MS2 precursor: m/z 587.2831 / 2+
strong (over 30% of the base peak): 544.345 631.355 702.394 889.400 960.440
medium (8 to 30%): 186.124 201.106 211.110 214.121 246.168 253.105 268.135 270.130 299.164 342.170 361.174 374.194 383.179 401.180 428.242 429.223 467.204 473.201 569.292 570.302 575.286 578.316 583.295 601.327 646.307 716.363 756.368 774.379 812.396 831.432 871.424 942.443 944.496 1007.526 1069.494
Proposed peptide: NVADQAEEAAR (0.90)
Modified residues: none
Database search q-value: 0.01
Observed mass: 1172.552 Da
Annotation:
- y5, 575.286
- y6, 646.307
- y7, 774.379
- y8, 889.400
- y9, 960.440
- b2, 214.121
- y7-H2O, 756.368
- y9-H2O, 942.443
- a2, 186.124

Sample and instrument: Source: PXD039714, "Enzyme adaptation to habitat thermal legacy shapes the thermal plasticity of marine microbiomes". Native proteomes of marine sediment microbial communities from sites along a latitudinal temperature gradient were analysed by shotgun proteomics. The study asks whether enzyme thermal adaptation to habitat temperature (mean annual temperature and variability) explains microbiome thermal plasticity. The sample: organism: marine sediment microbial community; material: marine sediment proteome. Protein cleavage by trypsin. The peptides were measured on TripleTOF 5600.